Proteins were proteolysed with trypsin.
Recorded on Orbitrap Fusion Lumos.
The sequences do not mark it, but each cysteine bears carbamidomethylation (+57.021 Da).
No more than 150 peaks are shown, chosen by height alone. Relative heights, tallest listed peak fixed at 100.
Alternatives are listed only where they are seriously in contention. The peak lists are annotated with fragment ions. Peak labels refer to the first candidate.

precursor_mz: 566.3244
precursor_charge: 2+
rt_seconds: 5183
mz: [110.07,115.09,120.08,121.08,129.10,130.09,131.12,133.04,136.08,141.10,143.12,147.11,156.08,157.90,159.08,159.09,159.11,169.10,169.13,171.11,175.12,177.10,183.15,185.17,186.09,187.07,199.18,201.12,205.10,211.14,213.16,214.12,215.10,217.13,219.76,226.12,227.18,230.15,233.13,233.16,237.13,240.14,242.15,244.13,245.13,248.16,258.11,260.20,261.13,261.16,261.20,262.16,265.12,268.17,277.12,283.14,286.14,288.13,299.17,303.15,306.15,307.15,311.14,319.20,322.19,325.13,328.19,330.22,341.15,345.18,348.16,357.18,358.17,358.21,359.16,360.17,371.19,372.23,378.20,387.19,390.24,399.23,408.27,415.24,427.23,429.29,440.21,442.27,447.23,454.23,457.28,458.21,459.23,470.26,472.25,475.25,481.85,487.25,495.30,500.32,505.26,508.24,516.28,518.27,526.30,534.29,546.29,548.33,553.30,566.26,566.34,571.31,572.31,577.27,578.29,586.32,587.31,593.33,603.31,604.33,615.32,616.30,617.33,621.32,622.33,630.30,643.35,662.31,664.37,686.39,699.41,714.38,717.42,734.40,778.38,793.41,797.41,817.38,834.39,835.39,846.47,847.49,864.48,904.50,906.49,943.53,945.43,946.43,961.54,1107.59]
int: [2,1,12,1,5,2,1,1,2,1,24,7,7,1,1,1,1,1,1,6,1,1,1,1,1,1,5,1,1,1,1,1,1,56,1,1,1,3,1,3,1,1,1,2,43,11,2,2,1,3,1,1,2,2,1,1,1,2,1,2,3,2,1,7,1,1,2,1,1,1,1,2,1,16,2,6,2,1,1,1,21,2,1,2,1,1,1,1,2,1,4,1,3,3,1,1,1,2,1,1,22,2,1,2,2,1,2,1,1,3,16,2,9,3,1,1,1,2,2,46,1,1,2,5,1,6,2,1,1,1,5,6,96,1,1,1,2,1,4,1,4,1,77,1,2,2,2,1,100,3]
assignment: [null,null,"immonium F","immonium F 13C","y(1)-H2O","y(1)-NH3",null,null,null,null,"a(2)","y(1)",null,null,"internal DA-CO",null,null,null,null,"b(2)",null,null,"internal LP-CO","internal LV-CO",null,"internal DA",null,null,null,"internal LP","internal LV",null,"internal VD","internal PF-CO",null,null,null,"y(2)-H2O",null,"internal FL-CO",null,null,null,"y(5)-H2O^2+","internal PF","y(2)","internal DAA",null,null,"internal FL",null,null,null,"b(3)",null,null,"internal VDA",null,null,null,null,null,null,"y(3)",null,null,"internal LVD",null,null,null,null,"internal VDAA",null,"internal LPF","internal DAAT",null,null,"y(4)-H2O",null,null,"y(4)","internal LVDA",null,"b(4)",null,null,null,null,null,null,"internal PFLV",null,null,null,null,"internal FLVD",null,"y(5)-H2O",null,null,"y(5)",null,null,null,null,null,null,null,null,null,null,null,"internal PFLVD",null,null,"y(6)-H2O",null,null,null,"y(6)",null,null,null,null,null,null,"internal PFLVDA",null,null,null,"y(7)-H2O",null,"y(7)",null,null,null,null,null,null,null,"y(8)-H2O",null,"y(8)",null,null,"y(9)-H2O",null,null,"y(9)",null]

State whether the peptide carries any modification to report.
No reportable modification.

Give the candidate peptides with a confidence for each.
GLPFLVDAATK
ID confidence: 99%